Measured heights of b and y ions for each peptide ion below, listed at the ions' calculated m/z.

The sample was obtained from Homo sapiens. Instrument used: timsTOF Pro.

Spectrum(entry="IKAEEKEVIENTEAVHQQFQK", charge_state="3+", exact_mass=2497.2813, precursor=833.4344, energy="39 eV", data={242.19: (20, "b2"), 275.17: (18, "y2"), 313.22: (19, "b3"), 408.21: (36, "y6++"), 414.73: (15, "b7++"), 422.24: (35, "y3"), 442.27: (12, "b4"), 457.75: (30, "y7++"), 493.26: (52, "y8++"), 520.80: (42, "b9++"), 550.30: (60, "y4"), 557.79: (36, "y9++"), 585.32: (40, "b10++"), 608.31: (52, "y10++"), 665.33: (28, "y11++"), 678.36: (70, "y5"), 692.87: (15, "b12++"), 699.40: (29, "b6"), 729.85: (30, "y12++"), 757.39: (23, "b13++"), 786.39: (29, "y13++"), 792.91: (39, "b14++"), 815.42: (100, "y6"), 828.45: (53, "b7"), 835.93: (15, "y14++"), 900.45: (29, "y15++"), 910.97: (26, "b16++"), 914.48: (22, "y7"), 964.50: (50, "y16++"), 975.00: (25, "b17++"), 985.52: (42, "y8"), 1029.02: (63, "y17++"), 1039.03: (20, "b18++"), 1040.60: (6, "b9"), 1093.54: (20, "y18++"), 1112.57: (27, "b19++"), 1114.56: (24, "y9"), 1129.06: (29, "y19++"), 1169.64: (23, "b10"), 1176.60: (15, "b20++"), 1193.11: (26, "y20++"), 1329.65: (7, "y11"), 1683.88: (19, "b15")})

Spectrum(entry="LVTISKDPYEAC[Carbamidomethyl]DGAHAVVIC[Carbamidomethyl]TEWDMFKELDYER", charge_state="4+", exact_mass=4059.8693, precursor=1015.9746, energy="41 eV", data={314.21: (44, "b3"), 427.29: (73, "b4"), 467.22: (66, "y3"), 573.81: (75, "b10++"), 615.79: (33, "y9++"), 642.42: (52, "b6"), 695.34: (28, "y5"), 757.45: (34, "b7"), 766.35: (100, "y11++"), 775.36: (37, "b14++"), 824.38: (35, "y6"), 952.47: (33, "y7"), 1014.00: (61, "b19++"), 1017.56: (73, "b9"), 1017.95: (66, "y15++"), 1067.48: (56, "y16++"), 1230.58: (13, "y9"), 1481.67: (29, "b26++")})

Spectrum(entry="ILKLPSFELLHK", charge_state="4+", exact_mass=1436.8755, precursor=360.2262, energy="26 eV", data={284.17: (100, "y2"), 355.27: (25, "b3"), 510.34: (52, "y4"), 786.45: (30, "y6"), 873.48: (45, "y7")})

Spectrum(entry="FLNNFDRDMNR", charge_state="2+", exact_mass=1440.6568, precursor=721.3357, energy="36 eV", data={289.16: (45, "y2"), 375.20: (8, "b3"), 420.20: (100, "y3"), 489.25: (21, "b4"), 535.23: (9, "y4"), 636.31: (8, "b5"), 691.33: (43, "y5"), 751.34: (8, "b6"), 1022.47: (30, "b8")})

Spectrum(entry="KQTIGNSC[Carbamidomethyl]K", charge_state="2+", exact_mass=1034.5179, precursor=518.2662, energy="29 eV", data={257.16: (28, "b2"), 307.14: (50, "y2"), 358.21: (34, "b3"), 394.18: (19, "y3"), 471.29: (18, "b4"), 508.22: (33, "y4"), 565.24: (49, "y5"), 642.36: (40, "b6"), 678.32: (100, "y6"), 729.39: (19, "b7"), 779.37: (77, "y7"), 889.42: (34, "b8"), 907.43: (39, "y8")})

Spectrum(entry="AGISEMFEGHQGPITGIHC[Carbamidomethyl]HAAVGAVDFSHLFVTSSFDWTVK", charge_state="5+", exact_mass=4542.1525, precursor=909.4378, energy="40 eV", data={242.15: (41, "b3"), 329.18: (20, "b4"), 398.21: (25, "y6++"), 458.22: (17, "b5"), 485.24: (34, "y8++"), 533.31: (28, "y4"), 589.27: (25, "b6"), 648.34: (36, "y5"), 715.37: (16, "y12++"), 736.33: (39, "b7"), 783.90: (56, "y13++"), 795.40: (19, "y6"), 827.42: (30, "y14++"), 863.42: (9, "b17++"), 900.95: (25, "y15++"), 931.95: (8, "b18++"), 958.46: (44, "y16++"), 969.47: (35, "y8"), 1070.52: (9, "y9"), 1072.03: (17, "y19++"), 1080.49: (52, "b20++"), 1116.01: (85, "b21++"), 1157.08: (11, "y21++"), 1169.58: (41, "y10"), 1192.60: (100, "y22++"), 1261.13: (38, "y23++"), 1265.09: (56, "b25++"), 1314.63: (80, "b26++"), 1316.65: (41, "y11"), 1494.73: (44, "y27++")})

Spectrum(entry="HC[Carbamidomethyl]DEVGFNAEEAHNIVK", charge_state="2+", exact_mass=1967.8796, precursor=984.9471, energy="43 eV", data={298.10: (38, "b2"), 359.27: (33, "y3"), 413.12: (61, "b3"), 473.31: (92, "y4"), 542.17: (68, "b4"), 610.37: (76, "y5"), 641.23: (100, "b5"), 681.40: (64, "y6"), 698.26: (36, "b6"), 810.45: (78, "y7"), 845.32: (54, "b7"), 939.49: (32, "y8"), 959.37: (62, "b8"), 1159.45: (71, "b10"), 1328.66: (39, "y12")})

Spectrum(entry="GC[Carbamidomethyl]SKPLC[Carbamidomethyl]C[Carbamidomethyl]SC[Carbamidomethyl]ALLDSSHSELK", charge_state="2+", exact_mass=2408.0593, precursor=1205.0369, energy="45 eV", data={643.32: (70, "b6"), 700.36: (63, "y6"), 787.39: (15, "y7"), 803.35: (46, "b7"), 1199.63: (100, "y11"), 1281.48: (15, "b11")})

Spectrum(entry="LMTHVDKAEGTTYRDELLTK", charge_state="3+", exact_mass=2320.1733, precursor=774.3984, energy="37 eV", data={245.13: (42, "b2"), 248.16: (55, "y2"), 346.18: (29, "b3"), 361.24: (59, "y3"), 448.74: (72, "b8++"), 474.33: (19, "y4"), 483.24: (49, "b4"), 519.28: (69, "y8++"), 541.77: (51, "b10++"), 582.31: (55, "b5"), 592.29: (32, "b11++"), 603.37: (28, "y5"), 648.84: (30, "y11++"), 697.33: (47, "b6"), 713.36: (23, "y12++"), 748.88: (26, "y13++"), 802.40: (21, "b14++"), 812.93: (44, "y14++"), 825.43: (26, "b7"), 859.91: (39, "b15++"), 870.44: (60, "y15++"), 874.50: (18, "y7"), 919.98: (46, "y16++"), 924.43: (36, "b16++"), 980.98: (75, "b17++"), 988.51: (57, "y17++"), 1025.51: (9, "b9"), 1037.52: (22, "b18++"), 1037.56: (100, "y8"), 1039.03: (78, "y18++"), 1088.04: (40, "b19++"), 1138.61: (19, "y9")})

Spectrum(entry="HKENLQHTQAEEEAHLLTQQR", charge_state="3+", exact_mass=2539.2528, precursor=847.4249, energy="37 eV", data={266.16: (68, "b2"), 431.24: (11, "y3"), 444.23: (95, "b7++"), 448.26: (45, "y7++"), 483.78: (27, "y8++"), 509.25: (36, "b4"), 532.28: (55, "y4"), 558.78: (23, "b9++"), 594.30: (42, "b10++"), 622.33: (26, "b5"), 645.37: (53, "y5"), 658.82: (44, "b11++"), 677.34: (26, "y11++"), 723.34: (45, "b12++"), 750.39: (27, "b6"), 758.45: (85, "y6"), 776.89: (27, "y13++"), 823.38: (100, "b14++"), 827.41: (62, "y14++"), 887.45: (41, "b7"), 891.91: (37, "b15++"), 895.51: (30, "y7"), 895.94: (54, "y15++"), 948.45: (45, "b16++"), 959.97: (23, "y16++"), 966.55: (10, "y8"), 1073.54: (77, "y18++"), 1138.06: (64, "y19++"), 1202.10: (48, "y20++"), 1424.71: (45, "y12")})

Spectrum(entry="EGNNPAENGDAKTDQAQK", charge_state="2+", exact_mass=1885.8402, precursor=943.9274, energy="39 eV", data={275.17: (63, "y2"), 346.21: (92, "y3"), 415.16: (70, "b4"), 474.27: (91, "y4"), 512.21: (42, "b5"), 583.25: (46, "b6"), 589.29: (56, "y5"), 690.34: (100, "y6"), 712.29: (13, "b7"), 818.44: (33, "y7"), 883.35: (59, "b9"), 889.47: (38, "y8"), 998.38: (39, "b10"), 1061.52: (63, "y10"), 1069.42: (61, "b11"), 1175.57: (32, "y11"), 1298.56: (62, "b13"), 1413.59: (54, "b14"), 1472.70: (15, "y14")})